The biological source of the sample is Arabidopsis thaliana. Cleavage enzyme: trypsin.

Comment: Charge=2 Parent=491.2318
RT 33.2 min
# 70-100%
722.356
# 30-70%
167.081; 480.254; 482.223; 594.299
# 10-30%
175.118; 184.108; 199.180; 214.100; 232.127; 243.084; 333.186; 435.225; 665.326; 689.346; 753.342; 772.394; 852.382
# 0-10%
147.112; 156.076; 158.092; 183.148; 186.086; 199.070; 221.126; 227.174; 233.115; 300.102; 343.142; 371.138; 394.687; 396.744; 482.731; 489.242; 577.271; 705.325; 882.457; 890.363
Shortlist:
- QMGANFTGR - near certain, 99%
Calculated mass: 980.4498 Da | Backbone bonds with an ion: 5 of 8 | Residues the ladder does not order: Q1-M2, G3-A4, T7-G8
Peaks accounted for: {"y1-NH3": 158.09, "y1": 175.12, "int(AN)": 186.09, "b3-NH3": 300.10, "y3": 333.19, "b4-NH3": 371.14, "y4": 480.25, "precursor-H2O++": 482.22, "y5-NH3": 577.27, "y5": 594.30, "y7-NH3": 705.33, "y7": 722.36}